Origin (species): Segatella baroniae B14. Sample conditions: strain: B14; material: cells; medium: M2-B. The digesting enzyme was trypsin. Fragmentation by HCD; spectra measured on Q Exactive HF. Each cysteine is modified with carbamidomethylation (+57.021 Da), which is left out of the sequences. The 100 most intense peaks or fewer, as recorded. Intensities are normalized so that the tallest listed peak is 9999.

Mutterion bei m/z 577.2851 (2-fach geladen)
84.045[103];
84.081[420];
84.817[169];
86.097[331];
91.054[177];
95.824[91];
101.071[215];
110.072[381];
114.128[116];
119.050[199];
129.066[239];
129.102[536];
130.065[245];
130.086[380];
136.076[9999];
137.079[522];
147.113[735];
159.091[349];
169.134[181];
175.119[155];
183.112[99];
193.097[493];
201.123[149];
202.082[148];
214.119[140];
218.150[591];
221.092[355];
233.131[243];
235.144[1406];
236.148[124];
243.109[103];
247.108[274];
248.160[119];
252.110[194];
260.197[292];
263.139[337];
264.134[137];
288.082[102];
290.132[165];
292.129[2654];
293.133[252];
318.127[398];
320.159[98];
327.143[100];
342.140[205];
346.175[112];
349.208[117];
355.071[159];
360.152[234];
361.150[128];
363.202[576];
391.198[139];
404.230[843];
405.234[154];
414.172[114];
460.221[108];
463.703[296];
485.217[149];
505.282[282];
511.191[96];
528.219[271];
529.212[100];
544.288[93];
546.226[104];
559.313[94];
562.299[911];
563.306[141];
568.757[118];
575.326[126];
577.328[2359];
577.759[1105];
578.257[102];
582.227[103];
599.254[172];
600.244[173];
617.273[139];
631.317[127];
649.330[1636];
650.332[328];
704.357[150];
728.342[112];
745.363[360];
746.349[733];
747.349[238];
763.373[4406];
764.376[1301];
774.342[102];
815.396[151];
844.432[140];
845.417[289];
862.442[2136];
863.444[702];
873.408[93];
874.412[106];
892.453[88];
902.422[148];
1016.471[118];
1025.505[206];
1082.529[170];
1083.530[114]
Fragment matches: 147.11: y1 +K | 218.15: y2 +A | 404.23: y3 +W | 505.28: y4 +T | 562.30: y5 +G | 649.33: y6 +S | 763.37: y7 +N | 862.44: y8 +V | 1025.51: y9 +Y | 1082.53: y10 +G | 129.07: b2 +AG | 292.13: b3 +Y | 391.20: b4 +V | 129.10: y1-H2O | 130.09: y1-NH3 | 201.12: y2-NH3 | 544.29: y5-H2O | 631.32: y6-H2O | 745.36: y7-H2O | 746.35: y7-NH3 | 844.43: y8-H2O | 845.42: y8-NH3 | 101.07: a2 | 264.13: a3 | 363.20: a4 | 193.10: int. GY-CO | 202.08: int. NS | 214.12: int. VN | 221.09: int. GY | 235.14: int. YV-CO | 263.14: int. YV | 320.16: int. GYV | 360.15: int. NSGT | 84.08: K-NH3 immonium | 136.08: Y immonium | 159.09: W immonium | 137.08: Y immonium iso1 | 236.15: int. YV-CO iso1 | 293.13: b3 iso1 | 405.23: y3 iso1 | 563.31: y5 iso1 | 650.33: y6 iso1 | 747.35: y7-NH3 iso1 | 764.38: y7 iso1 | 863.44: y8 iso1 | 1083.53: y10 iso1
Interpretation: AGYVNSGTWAK
Assignment confidence: almost certain, 99%
PTMs: none
Calculated mass: 1152.5564 Da
Error: -0.6 ppm
Intensity explained: 76%
Backbone bonds with an ion: 10 of 10
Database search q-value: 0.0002
Neutral mass: 1152.556 Da
Order not fixed by the main ion series: none